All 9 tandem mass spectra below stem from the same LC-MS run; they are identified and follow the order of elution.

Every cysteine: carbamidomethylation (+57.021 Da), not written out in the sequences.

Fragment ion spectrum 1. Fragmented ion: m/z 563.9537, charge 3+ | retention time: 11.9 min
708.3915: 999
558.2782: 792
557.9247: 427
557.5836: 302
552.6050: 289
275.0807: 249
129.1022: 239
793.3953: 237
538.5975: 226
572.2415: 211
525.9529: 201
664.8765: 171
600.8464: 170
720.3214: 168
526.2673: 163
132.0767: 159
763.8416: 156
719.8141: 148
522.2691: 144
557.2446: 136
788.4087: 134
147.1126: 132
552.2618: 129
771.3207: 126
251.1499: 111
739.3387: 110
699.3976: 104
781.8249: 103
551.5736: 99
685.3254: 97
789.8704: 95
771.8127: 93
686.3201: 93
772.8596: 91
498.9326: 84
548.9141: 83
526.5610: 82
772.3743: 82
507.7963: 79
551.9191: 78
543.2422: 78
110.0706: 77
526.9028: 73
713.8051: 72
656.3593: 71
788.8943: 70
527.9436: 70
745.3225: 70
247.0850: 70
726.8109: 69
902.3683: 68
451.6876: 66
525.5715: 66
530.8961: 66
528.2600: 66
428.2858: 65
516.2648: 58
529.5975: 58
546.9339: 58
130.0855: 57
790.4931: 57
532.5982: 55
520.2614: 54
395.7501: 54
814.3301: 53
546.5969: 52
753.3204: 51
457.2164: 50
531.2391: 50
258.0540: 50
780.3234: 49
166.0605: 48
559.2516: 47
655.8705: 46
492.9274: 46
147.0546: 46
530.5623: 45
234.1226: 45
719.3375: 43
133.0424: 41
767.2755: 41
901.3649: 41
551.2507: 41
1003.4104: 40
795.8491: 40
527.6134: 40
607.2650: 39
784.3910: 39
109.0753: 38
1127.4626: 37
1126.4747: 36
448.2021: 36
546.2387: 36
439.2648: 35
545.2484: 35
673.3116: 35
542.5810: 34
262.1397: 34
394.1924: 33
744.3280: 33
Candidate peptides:
1. NCSQSVHSPHKPALK, confident
Theoretical neutral mass: 1688.8417 Da; Observed mass: 1688.839 Da
Matched peaks:
147.11 → y1
428.29 → y4
790.49 → y7
395.75 → y7++
439.26 → y8++
507.80 → y9++
600.85 → y11++
664.88 → y12++
708.39 → y13++
788.41 → y14++
275.08 → b2
772.37 → b14++
129.10 → y1-H2O
130.09 → y1-NH3
655.87 → y12-H2O++
656.36 → y12-NH3++
258.05 → b2-NH3
247.09 → a2
558.28 → prec-NH3+++
110.07 → H immonium
133.04 → C(cam) immonium

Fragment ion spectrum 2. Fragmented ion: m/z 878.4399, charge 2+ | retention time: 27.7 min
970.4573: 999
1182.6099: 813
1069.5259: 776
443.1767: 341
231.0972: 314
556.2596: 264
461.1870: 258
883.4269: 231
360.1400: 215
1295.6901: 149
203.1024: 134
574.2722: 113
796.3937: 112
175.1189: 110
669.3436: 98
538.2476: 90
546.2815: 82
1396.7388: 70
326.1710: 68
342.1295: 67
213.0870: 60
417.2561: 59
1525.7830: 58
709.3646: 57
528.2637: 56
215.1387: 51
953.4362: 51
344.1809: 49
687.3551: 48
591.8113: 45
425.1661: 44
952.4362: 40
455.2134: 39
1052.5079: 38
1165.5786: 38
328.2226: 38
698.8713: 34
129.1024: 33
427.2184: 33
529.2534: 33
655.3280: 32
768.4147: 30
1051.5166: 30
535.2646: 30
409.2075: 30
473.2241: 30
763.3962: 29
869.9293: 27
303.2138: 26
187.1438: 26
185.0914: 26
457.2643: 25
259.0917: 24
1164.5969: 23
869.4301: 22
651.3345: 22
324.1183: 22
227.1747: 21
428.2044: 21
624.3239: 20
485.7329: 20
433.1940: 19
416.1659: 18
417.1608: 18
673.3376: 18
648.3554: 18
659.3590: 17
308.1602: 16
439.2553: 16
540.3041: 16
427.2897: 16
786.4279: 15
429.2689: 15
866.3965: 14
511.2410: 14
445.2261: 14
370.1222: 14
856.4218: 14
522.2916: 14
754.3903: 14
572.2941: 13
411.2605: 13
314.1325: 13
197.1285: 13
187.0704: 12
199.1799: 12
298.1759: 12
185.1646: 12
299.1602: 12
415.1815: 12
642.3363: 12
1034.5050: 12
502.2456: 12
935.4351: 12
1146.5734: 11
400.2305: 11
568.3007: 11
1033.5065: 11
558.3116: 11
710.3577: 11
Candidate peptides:
1. TEETILVSSSYENKR, confident
Theoretical neutral mass: 1754.8687 Da; Observed mass: 1754.865 Da
Matched peaks:
175.12 → y1
303.21 → y2
417.26 → y3
709.36 → y5
796.39 → y6
883.43 → y7
970.46 → y8
485.73 → y8++
1069.53 → y9
535.26 → y9++
1182.61 → y10
591.81 → y10++
1295.69 → y11
648.36 → y11++
1396.74 → y12
698.87 → y12++
1525.78 → y13
763.40 → y13++
231.10 → b2
360.14 → b3
461.19 → b4
574.27 → b5
687.36 → b6
786.43 → b7
400.23 → y3-NH3
866.40 → y7-NH3
953.44 → y8-NH3
1051.52 → y9-H2O
1052.51 → y9-NH3
1164.60 → y10-H2O
1165.58 → y10-NH3
754.39 → y13-H2O++
213.09 → b2-H2O
342.13 → b3-H2O
443.18 → b4-H2O
556.26 → b5-H2O
669.34 → b6-H2O
768.41 → b7-H2O
203.10 → a2
433.19 → a4
659.36 → a6
869.43 → prec-H2O++
869.93 → prec-NH3++
187.14 → int(TI-CO)
197.13 → int(TI-H2O)
199.18 → int(IL-CO)
215.14 → int(TI)
227.17 → int(IL)
259.09 → int(EE)
326.17 → int(ETI-H2O)
328.22 → int(TIL)
344.18 → int(ETI)
425.17 → int(SSSY)
427.29 → int(TILV)
457.26 → int(ETIL)
473.22 → int(EETI)

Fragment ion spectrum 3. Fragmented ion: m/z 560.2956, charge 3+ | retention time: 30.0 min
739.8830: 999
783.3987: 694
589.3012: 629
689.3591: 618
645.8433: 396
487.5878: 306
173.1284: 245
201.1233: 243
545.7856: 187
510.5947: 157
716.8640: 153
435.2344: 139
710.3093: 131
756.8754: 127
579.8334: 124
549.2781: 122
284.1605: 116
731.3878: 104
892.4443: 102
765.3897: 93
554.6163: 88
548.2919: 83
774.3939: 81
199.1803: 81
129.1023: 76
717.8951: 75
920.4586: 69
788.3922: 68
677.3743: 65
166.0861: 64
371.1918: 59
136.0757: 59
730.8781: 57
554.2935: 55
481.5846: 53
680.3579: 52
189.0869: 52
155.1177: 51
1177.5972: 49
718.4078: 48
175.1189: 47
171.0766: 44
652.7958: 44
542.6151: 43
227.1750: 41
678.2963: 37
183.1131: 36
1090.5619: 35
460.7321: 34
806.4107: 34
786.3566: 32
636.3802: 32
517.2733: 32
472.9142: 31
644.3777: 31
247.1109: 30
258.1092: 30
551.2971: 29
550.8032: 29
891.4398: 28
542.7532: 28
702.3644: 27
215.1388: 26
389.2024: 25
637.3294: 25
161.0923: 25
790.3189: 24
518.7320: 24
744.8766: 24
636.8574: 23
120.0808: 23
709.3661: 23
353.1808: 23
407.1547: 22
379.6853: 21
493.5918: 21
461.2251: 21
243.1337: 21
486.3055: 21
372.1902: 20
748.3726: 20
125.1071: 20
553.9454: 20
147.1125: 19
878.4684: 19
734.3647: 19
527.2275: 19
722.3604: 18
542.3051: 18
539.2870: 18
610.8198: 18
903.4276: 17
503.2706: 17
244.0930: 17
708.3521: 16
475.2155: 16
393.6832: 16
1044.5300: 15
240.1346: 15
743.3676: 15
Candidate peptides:
1. LSTSLSGLNEKNPYR, confident
Theoretical neutral mass: 1677.8686 Da; Observed mass: 1677.865 Da
Matched peaks:
175.12 → y1
435.23 → y3
549.28 → y4
677.37 → y5
806.41 → y6
920.46 → y7
460.73 → y7++
517.27 → y8++
1090.56 → y9
545.79 → y9++
1177.60 → y10
589.30 → y10++
645.84 → y11++
689.36 → y12++
739.88 → y13++
493.59 → y13+++
783.40 → y14++
201.12 → b2
389.20 → b4
903.43 → y7-NH3
637.33 → y11-NH3++
680.36 → y12-H2O++
730.88 → y13-H2O++
774.39 → y14-H2O++
183.11 → b2-H2O
284.16 → b3-H2O
371.19 → b4-H2O
173.13 → a2
554.29 → prec-H2O+++
554.62 → prec-NH3+++
161.09 → int(ST-CO)
171.08 → int(ST-H2O)
189.09 → int(ST)
244.09 → int(NE)
372.19 → int(NEK)
136.08 → Y immonium

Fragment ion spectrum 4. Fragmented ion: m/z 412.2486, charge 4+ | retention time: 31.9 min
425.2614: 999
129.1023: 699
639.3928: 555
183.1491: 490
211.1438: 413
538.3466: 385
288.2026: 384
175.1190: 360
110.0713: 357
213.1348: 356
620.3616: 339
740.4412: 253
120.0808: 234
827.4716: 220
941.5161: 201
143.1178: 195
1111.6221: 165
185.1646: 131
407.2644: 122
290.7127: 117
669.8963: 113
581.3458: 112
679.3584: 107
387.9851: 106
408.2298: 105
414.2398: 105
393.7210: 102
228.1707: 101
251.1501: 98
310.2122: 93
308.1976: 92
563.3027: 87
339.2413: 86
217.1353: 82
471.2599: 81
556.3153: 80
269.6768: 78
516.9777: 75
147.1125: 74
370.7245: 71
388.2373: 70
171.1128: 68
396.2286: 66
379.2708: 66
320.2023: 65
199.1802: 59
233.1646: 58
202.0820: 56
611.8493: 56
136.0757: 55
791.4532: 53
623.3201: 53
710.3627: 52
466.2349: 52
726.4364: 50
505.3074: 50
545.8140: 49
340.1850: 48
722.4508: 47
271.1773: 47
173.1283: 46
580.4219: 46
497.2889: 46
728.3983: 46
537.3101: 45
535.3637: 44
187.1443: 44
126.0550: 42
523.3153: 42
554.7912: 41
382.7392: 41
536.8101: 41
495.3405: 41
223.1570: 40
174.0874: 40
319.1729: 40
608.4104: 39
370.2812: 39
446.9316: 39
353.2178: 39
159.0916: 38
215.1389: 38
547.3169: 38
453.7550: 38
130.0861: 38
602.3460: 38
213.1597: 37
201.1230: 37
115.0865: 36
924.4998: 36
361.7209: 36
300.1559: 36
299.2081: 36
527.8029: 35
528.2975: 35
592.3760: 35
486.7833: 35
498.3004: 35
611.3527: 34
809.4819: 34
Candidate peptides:
1. PPLVKGINSTTIHLR, confident
Theoretical neutral mass: 1644.9675 Da; Observed mass: 1644.965 Da
Matched peaks:
175.12 → y1
288.20 → y2
425.26 → y3
213.13 → y3++
538.35 → y4
269.68 → y4++
639.39 → y5
320.20 → y5++
740.44 → y6
370.72 → y6++
827.47 → y7
414.24 → y7++
941.52 → y8
471.26 → y8++
527.80 → y9++
1111.62 → y10
556.32 → y10++
620.36 → y11++
669.90 → y12++
446.93 → y12+++
726.44 → y13++
516.98 → y14+++
387.99 → y14++++
308.20 → b3
407.26 → b4
535.36 → b5
592.38 → b6
271.18 → y2-NH3
361.72 → y6-H2O++
611.85 → y11-NH3++
545.81 → b11-H2O++
379.27 → a4
143.12 → int(GI-CO)
171.11 → int(GI)
174.09 → int(NS-CO)
183.15 → int(PL-CO)
185.16 → int(LV-CO)
187.14 → int(TI-CO)
202.08 → int(NS)
211.14 → int(PL)
213.16 → int(LV)
215.14 → int(TI)
223.16 → int(IH-CO)
228.17 → int(VK)
251.15 → int(IH)
299.21 → int(KGI)
310.21 → int(PLV)
608.41 → int(PLVKGI)
110.07 → H immonium
388.24 → y14++++ iso1

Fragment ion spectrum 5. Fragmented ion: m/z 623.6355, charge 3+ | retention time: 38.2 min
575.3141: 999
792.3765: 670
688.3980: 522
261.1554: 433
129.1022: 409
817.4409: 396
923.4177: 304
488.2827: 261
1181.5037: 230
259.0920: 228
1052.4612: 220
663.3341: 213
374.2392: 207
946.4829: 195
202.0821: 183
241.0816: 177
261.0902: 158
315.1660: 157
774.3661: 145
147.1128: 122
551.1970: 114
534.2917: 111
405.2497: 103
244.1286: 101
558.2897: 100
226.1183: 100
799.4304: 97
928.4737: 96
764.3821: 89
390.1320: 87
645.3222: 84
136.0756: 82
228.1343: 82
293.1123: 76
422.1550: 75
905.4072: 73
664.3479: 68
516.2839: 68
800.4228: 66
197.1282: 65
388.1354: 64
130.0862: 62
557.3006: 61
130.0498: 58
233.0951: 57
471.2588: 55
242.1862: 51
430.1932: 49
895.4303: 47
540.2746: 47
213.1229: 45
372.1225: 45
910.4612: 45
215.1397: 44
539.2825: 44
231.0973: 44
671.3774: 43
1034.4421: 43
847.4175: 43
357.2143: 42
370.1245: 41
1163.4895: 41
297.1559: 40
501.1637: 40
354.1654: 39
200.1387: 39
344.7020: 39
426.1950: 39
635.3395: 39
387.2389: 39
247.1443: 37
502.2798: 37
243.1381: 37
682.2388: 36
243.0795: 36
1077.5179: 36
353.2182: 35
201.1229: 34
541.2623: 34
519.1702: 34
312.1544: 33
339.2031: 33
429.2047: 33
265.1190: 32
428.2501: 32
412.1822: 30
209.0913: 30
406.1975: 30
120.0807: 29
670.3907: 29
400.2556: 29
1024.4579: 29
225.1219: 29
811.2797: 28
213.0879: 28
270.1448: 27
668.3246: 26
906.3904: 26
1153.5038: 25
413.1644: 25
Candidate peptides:
1. KLYEEEMEELSNLNK, confident
Theoretical neutral mass: 1867.8873 Da; Observed mass: 1867.885 Da
Matched peaks:
147.11 → y1
261.16 → y2
374.24 → y3
488.28 → y4
575.31 → y5
688.40 → y6
344.70 → y6++
817.44 → y7
946.48 → y8
1077.52 → y9
242.19 → b2
405.25 → b3
534.29 → b4
663.33 → b5
792.38 → b6
923.42 → b7
1052.46 → b8
1181.50 → b9
129.10 → y1-H2O
130.09 → y1-NH3
244.13 → y2-NH3
357.21 → y3-NH3
471.26 → y4-NH3
557.30 → y5-H2O
558.29 → y5-NH3
670.39 → y6-H2O
671.38 → y6-NH3
799.43 → y7-H2O
928.47 → y8-H2O
387.24 → b3-H2O
516.28 → b4-H2O
645.32 → b5-H2O
774.37 → b6-H2O
905.41 → b7-H2O
906.39 → b7-NH3
1034.44 → b8-H2O
1163.49 → b9-H2O
635.34 → a5
764.38 → a6
1024.46 → a8
1153.50 → a9
200.14 → int(NL-CO)
201.12 → int(LS)
202.08 → int(SN)
228.13 → int(NL)
231.10 → int(EE-CO)
233.10 → int(EM-CO)
241.08 → int(EE-H2O)
243.08 → int(EM-H2O)
259.09 → int(EE)
261.09 → int(EM)
265.12 → int(YE-CO)
293.11 → int(YE)
297.16 → int(LSN-H2O)
315.17 → int(LSN)
370.12 → int(EEE-H2O)
372.12 → int(EEM-H2O)
388.14 → int(EEE)
390.13 → int(EEM)
406.20 → int(LYE)
422.16 → int(YEE)
428.25 → int(LSNL)
551.20 → int(YEEE)
136.08 → Y immonium

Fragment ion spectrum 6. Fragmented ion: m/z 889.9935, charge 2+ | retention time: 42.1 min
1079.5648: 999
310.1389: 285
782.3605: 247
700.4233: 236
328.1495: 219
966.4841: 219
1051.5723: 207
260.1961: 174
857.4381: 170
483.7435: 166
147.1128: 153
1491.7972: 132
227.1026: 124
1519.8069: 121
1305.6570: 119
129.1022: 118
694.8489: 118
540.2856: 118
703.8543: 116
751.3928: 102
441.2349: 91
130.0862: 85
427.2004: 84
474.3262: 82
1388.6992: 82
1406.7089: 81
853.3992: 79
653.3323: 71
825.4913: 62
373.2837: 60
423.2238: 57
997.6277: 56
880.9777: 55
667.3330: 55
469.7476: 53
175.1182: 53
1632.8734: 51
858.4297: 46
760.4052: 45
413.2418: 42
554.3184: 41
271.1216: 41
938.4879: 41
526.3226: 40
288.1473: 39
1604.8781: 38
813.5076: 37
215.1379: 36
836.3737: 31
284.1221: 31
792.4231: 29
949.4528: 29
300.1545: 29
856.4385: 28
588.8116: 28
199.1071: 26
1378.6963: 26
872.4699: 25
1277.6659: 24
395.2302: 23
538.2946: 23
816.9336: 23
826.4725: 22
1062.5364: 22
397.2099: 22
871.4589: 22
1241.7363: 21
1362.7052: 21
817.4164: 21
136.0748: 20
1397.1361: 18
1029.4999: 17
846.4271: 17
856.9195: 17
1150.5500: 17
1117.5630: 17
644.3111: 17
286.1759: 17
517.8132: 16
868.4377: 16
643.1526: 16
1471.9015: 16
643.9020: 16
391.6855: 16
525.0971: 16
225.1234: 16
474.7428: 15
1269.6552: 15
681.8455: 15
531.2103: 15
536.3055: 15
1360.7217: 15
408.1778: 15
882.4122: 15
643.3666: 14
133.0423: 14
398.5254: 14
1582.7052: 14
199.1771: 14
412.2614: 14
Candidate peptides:
1. MRHLEDALLPETLIK, confident
Theoretical neutral mass: 1777.9760 Da; Observed mass: 1777.972 Da
Matched peaks:
147.11 → y1
260.20 → y2
373.28 → y3
474.33 → y4
700.42 → y6
813.51 → y7
997.63 → y9
288.15 → b2
538.29 → b4
667.33 → b5
782.36 → b6
853.40 → b7
427.20 → b7++
966.48 → b8
483.74 → b8++
1079.56 → b9
540.29 → b9++
588.81 → b10++
1305.66 → b11
653.33 → b11++
1406.71 → b12
703.85 → b12++
1519.81 → b13
760.41 → b13++
1632.87 → b14
816.93 → b14++
129.10 → y1-H2O
130.09 → y1-NH3
271.12 → b2-NH3
408.18 → b3-NH3
836.37 → b7-NH3
949.45 → b8-NH3
474.74 → b8-H2O++
1062.54 → b9-NH3
1388.70 → b12-H2O
694.85 → b12-H2O++
751.39 → b13-H2O++
397.21 → a3
938.49 → a8
1051.57 → a9
1277.67 → a11
1491.80 → a13
1604.88 → a14
880.98 → prec-H2O++
199.11 → int(PE-CO)
215.14 → int(TL)
227.10 → int(PE)
300.15 → int(DAL)
310.14 → int(PET-H2O)
328.15 → int(PET)
413.24 → int(DALL)
441.23 → int(LPET)
554.32 → int(PETLI)

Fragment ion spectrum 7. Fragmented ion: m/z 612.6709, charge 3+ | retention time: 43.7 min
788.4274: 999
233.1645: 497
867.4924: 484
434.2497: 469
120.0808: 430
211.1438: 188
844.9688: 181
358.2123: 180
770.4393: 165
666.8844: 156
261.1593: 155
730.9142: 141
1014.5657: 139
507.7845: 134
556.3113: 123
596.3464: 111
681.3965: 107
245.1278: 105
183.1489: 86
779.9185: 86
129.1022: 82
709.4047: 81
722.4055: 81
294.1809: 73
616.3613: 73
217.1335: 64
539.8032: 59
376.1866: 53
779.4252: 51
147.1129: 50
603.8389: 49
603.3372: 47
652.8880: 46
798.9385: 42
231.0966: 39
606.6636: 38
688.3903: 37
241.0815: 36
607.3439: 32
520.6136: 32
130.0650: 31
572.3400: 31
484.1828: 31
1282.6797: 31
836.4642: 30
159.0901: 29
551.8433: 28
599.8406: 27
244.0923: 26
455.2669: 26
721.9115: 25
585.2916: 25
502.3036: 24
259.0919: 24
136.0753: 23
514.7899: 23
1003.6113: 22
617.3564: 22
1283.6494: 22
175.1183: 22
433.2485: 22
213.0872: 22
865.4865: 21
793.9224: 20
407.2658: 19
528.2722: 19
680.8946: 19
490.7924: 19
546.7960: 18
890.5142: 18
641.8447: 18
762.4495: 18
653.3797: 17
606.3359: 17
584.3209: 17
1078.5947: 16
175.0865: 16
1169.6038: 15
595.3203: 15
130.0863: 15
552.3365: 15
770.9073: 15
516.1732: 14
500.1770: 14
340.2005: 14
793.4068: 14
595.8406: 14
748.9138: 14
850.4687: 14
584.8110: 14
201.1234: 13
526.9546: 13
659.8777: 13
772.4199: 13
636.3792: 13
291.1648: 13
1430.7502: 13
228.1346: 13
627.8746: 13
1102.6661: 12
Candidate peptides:
1. FLDQTEVLQRAQIFK, confident
Theoretical neutral mass: 1834.9941 Da; Observed mass: 1834.991 Da
Matched peaks:
147.11 → y1
294.18 → y2
407.27 → y3
890.51 → y7
1003.61 → y8
502.30 → y8++
1102.67 → y9
551.84 → y9++
616.36 → y10++
666.88 → y11++
730.91 → y12++
788.43 → y13++
844.97 → y14++
261.16 → b2
376.19 → b3
129.10 → y1-H2O
130.09 → y1-NH3
721.91 → y12-H2O++
722.41 → y12-NH3++
779.43 → y13-H2O++
779.92 → y13-NH3++
836.46 → y14-NH3++
233.16 → a2
606.66 → prec-H2O+++
213.09 → int(TE-H2O)
231.10 → int(TE)
244.09 → int(DQ)
120.08 → F immonium

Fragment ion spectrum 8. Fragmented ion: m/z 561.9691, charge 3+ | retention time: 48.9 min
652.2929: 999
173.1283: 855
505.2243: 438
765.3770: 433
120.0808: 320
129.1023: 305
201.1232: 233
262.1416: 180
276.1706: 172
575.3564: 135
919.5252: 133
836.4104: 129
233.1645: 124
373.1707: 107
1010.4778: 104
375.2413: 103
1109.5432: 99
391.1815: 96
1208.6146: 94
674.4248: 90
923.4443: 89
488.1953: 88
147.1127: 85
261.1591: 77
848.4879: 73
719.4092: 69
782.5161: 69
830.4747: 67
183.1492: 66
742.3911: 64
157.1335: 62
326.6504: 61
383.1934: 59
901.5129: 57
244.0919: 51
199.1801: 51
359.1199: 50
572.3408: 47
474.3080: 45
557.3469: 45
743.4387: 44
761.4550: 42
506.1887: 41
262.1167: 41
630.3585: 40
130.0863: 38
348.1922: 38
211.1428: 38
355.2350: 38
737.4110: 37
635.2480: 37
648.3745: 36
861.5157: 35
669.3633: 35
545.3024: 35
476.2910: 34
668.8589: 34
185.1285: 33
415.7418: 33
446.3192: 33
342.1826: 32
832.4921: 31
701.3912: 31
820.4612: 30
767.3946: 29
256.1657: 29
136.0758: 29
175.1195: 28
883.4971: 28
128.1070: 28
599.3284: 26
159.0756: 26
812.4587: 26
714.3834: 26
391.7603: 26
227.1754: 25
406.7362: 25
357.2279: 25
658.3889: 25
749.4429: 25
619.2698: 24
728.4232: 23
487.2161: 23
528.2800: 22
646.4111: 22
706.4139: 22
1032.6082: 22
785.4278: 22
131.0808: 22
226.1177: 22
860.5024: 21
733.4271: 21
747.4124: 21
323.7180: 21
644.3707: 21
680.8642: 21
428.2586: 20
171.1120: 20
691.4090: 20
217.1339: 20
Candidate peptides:
1. SIFKVVSSALFNEDK, confident
Theoretical neutral mass: 1682.8879 Da; Observed mass: 1682.885 Da
Matched peaks:
147.11 → y1
262.14 → y2
391.18 → y3
505.22 → y4
652.29 → y5
326.65 → y5++
765.38 → y6
383.19 → y6++
836.41 → y7
923.44 → y8
1010.48 → y9
1109.54 → y10
1208.61 → y11
668.86 → y12++
742.39 → y13++
201.12 → b2
348.19 → b3
476.29 → b4
575.36 → b5
674.42 → b6
761.46 → b7
848.49 → b8
919.53 → b9
1032.61 → b10
129.10 → y1-H2O
130.09 → y1-NH3
373.17 → y3-H2O
487.22 → y4-H2O
488.20 → y4-NH3
557.35 → b5-H2O
743.44 → b7-H2O
830.47 → b8-H2O
415.74 → b8-H2O++
901.51 → b9-H2O
173.13 → a2
131.08 → int(SA-CO)
157.13 → int(AL-CO)
159.08 → int(SA)
185.13 → int(AL)
233.16 → int(IF-CO)
244.09 → int(NE)
261.16 → int(IF)
262.12 → int(FN)
276.17 → int(FK)
359.12 → int(NED)
375.24 → int(FKV)
474.31 → int(FKVV)
506.19 → int(FNED)
120.08 → F immonium
669.36 → y12++ iso1

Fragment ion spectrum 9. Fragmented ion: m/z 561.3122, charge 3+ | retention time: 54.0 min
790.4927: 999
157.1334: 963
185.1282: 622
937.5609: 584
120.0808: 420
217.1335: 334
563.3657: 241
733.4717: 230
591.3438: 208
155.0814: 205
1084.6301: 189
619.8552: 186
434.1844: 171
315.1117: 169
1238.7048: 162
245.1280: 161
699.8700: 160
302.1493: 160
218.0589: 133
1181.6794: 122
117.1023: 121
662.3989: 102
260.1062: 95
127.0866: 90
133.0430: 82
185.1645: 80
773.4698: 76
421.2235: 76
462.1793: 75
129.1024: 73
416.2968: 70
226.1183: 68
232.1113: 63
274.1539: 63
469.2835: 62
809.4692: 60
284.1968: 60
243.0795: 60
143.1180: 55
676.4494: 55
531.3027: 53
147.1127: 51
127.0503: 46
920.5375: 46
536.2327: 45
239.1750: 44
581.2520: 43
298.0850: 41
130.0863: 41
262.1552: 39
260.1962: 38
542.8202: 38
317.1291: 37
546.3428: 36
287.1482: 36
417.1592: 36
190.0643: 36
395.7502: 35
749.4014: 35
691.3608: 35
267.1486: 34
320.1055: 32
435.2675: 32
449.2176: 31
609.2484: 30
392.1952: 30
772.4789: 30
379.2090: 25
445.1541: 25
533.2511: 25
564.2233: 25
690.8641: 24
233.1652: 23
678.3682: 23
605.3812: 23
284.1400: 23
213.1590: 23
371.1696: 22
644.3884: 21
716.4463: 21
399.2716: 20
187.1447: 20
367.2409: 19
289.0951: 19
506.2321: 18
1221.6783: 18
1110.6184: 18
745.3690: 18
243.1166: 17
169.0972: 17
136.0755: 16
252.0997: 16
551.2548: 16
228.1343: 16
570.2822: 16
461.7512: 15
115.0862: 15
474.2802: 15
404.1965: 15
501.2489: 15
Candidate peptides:
1. ALVCGPFFGGIFRLK, confident
Theoretical neutral mass: 1680.9174 Da; Observed mass: 1680.915 Da
Matched peaks:
147.11 → y1
260.20 → y2
416.30 → y3
563.37 → y4
676.45 → y5
733.47 → y6
367.24 → y6++
790.49 → y7
395.75 → y7++
937.56 → y8
469.28 → y8++
1084.63 → y9
542.82 → y9++
1181.68 → y10
591.34 → y10++
1238.70 → y11
619.86 → y11++
699.87 → y12++
749.40 → y13++
185.13 → b2
284.20 → b3
501.25 → b5
745.37 → b7
129.10 → y1-H2O
130.09 → y1-NH3
399.27 → y3-NH3
546.34 → y4-NH3
716.45 → y6-NH3
773.47 → y7-NH3
920.54 → y8-NH3
1221.68 → y11-NH3
691.36 → y12-NH3++
157.13 → a2
127.09 → int(GP-CO)
155.08 → int(GP)
185.16 → int(LV-CO)
190.06 → int(CG-CO)
213.16 → int(LV)
217.13 → int(PF-CO)
218.06 → int(CG)
228.13 → int(GGI)
232.11 → int(VC-CO)
245.13 → int(PF)
260.11 → int(VC)
302.15 → int(GPF)
315.11 → int(CGP)
317.13 → int(VCG)
392.20 → int(PFF)
449.22 → int(GPFF)
462.18 → int(CGPF)
474.28 → int(GIFR)
120.08 → F immonium
133.04 → C(cam) immonium

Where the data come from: Sample details: run type: standard. Precursor fragmentation: HCD. Sample: chemically synthesised peptides.